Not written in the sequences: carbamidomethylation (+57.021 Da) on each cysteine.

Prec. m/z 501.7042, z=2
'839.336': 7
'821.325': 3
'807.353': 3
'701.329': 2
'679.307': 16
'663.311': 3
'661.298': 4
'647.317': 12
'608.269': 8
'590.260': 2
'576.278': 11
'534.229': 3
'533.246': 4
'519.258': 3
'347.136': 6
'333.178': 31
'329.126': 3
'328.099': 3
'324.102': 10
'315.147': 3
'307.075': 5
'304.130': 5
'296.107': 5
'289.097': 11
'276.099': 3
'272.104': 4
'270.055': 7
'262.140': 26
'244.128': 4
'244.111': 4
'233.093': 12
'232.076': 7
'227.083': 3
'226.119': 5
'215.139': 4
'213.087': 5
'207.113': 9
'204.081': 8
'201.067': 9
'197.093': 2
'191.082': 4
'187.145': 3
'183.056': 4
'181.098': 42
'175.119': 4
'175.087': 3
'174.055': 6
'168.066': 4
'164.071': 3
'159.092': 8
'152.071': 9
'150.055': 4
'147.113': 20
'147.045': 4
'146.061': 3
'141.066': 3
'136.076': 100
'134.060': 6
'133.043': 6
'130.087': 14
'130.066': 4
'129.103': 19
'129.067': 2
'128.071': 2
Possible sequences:
* YCAGW(diox)ADK (70%)
What each peak is:
'839.336': 7 <y7>
'821.325': 3 <y7-H2O>
'807.353': 3 <?>
'701.329': 2 <?>
'679.307': 16 <y6>
'663.311': 3 <?>
'661.298': 4 <y6-H2O>
'647.317': 12 <?>
'608.269': 8 <y5>
'590.260': 2 <y5-H2O>
'576.278': 11 <?>
'534.229': 3 <?>
'533.246': 4 <?>
'519.258': 3 <?>
'347.136': 6 <int. AGW(diox)>
'333.178': 31 <y3>
'329.126': 3 <?>
'328.099': 3 <?>
'324.102': 10 <b2>
'315.147': 3 <?>
'307.075': 5 <?>
'304.130': 5 <?>
'296.107': 5 <a2>
'289.097': 11 <int. CAG>
'276.099': 3 <int. GW(diox)>
'272.104': 4 <?>
'270.055': 7 <?>
'262.140': 26 <y2>
'244.128': 4 <y2-H2O>
'244.111': 4 <?>
'233.093': 12 <?>
'232.076': 7 <int. CA>
'227.083': 3 <?>
'226.119': 5 <?>
'215.139': 4 <?>
'213.087': 5 <?>
'207.113': 9 <?>
'204.081': 8 <int. CA-CO>
'201.067': 9 <?>
'197.093': 2 <?>
'191.082': 4 <?>
'187.145': 3 <?>
'183.056': 4 <?>
'181.098': 42 <?>
'175.119': 4 <?>
'175.087': 3 <?>
'174.055': 6 <?>
'168.066': 4 <?>
'164.071': 3 <?>
'159.092': 8 <immonium W>
'152.071': 9 <?>
'150.055': 4 <?>
'147.113': 20 <y1>
'147.045': 4 <?>
'146.061': 3 <?>
'141.066': 3 <?>
'136.076': 100 <immonium Y>
'134.060': 6 <?>
'133.043': 6 <immonium C(cam)>
'130.087': 14 <y1-NH3>
'130.066': 4 <?>
'129.103': 19 <y1-H2O>
'129.067': 2 <int. AG>
'128.071': 2 <?>

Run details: Material from Homo sapiens was analysed. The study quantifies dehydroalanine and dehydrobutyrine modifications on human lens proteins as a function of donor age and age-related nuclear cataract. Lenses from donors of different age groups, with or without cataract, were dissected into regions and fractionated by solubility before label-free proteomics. Sample details: material: lens fiber cells; extract: urea-insoluble fraction. Proteins were proteolysed with trypsin. Acquisition: HCD on Q Exactive.